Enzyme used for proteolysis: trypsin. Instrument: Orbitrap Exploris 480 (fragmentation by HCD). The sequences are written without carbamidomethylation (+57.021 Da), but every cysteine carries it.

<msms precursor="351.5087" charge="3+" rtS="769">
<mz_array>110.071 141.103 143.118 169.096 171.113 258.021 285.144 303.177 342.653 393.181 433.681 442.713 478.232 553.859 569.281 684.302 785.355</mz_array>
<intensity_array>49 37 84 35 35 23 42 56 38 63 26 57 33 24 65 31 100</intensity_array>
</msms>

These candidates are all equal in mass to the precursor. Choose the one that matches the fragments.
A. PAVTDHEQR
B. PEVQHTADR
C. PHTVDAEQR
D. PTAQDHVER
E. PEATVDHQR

A. The b and y ions that match come to 10 for A, 1 for B, 2 for C, 1 for D and 2 for E.

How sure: almost certain
Peak identities:
imm H 110.071
a2 141.103
int(AV-CO) 143.118
b2 169.096
int(AV) 171.113
y4^2+ 285.144
y2 303.177
y5^2+ 342.653
y6^2+ 393.181
y7^2+ 442.713
y8^2+ 478.232
y4 569.281
y5 684.302
y6 785.355